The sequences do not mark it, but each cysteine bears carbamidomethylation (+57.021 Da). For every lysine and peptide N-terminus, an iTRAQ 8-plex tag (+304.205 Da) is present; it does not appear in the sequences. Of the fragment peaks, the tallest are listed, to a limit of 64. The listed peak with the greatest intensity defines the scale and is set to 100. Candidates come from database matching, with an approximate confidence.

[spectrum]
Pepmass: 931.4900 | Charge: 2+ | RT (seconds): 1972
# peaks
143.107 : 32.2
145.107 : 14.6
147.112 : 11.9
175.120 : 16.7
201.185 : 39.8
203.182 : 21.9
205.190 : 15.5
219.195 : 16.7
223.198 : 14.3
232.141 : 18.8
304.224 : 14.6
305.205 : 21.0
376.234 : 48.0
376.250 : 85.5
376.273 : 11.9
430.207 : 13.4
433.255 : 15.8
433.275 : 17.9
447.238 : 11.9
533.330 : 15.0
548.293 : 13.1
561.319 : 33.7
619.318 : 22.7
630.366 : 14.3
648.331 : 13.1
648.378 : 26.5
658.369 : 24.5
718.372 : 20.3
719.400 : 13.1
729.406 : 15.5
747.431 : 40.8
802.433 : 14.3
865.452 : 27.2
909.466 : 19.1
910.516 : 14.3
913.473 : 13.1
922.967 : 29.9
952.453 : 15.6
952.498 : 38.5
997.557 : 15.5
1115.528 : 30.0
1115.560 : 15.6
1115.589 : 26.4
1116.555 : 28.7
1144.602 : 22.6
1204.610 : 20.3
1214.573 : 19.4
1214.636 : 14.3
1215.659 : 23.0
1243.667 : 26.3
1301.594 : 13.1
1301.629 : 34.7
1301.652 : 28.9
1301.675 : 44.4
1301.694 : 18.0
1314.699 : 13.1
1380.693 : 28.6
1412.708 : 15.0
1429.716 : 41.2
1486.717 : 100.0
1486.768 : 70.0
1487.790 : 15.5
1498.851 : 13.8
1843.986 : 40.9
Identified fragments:
  175.120 y1
  447.238 y4
  619.318 y6
  718.372 y7
  865.452 y8
  952.498 y9
  1115.560 y10
  1214.636 y11
  1301.652 y12
  1429.716 y13
  1486.717 y14
  376.250 b1
  433.275 b2
  561.319 b3
  747.431 b5
  1144.602 b8
  1243.667 b9
  1314.699 b10
  430.207 y4-NH3
  1412.708 y13-NH3
  729.406 b5-H2O
  533.330 a3
  922.967 precursor-NH3(2+)
Interpretation: AGQSVYSFVATQGSR
Conf.: 0.99
Modifications: only the fixed ones; Formula: C74[13C]7H128N23[15N]O26; Monoisotopic mass: 1860.9637 Da; Mass error: +0.9 ppm; Explained intensity: 42%; Bonds covered: 12 of 14; Protein: RNA helicase (DHX58, A0ABI7YE02); Taxon: Felis catus; Observed mass: 1860.965 Da; Stretches of unproven order: Q12-S14

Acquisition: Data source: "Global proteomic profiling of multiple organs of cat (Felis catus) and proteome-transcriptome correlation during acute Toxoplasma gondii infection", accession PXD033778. The sample was obtained from Felis catus. The sample: time: 7 days post-infection. The protease here was trypsin. The experiment used TripleTOF 5600 as its mass spectrometer.